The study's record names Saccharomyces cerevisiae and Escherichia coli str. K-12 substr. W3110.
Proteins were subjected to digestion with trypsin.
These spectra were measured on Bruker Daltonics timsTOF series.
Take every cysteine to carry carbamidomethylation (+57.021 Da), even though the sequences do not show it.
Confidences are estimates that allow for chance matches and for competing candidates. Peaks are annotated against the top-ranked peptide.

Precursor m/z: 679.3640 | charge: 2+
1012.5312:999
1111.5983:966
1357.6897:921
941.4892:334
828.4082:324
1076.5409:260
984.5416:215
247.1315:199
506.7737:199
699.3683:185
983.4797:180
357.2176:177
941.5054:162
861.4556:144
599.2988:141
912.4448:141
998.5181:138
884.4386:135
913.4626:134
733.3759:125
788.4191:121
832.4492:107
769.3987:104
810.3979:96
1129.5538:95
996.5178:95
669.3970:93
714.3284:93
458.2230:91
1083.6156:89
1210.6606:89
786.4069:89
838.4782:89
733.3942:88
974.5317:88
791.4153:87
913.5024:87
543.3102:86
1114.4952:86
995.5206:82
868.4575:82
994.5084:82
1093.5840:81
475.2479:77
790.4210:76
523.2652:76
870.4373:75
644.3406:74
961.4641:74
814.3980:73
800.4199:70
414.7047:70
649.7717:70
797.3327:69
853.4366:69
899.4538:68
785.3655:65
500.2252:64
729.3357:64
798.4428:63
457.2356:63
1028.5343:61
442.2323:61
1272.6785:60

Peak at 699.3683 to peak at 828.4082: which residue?
Here the gap is 129.0399, a match for glutamate (E) with its residue mass of 129.0426.

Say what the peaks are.
247.1315 is y2, 458.2230 is b4, 699.3683 is b6, 828.4082 is b7, 414.7047 is b7 2+, 941.4892 is b8, 1012.5312 is b9, 506.7737 is b9 2+, 1111.5983 is b10, 1210.6606 is b11, 769.3987 is y7-H2O, 998.5181 is y9-NH3, 810.3979 is b7-H2O, 994.5084 is b9-H2O, 995.5206 is b9-NH3, 1093.5840 is b10-H2O, 913.5024 is a8, 442.2323 is internal-QELA, 996.5178 is b9-NH3 isotope

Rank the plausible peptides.
VKDDLQELAVVE (prob. 0.99)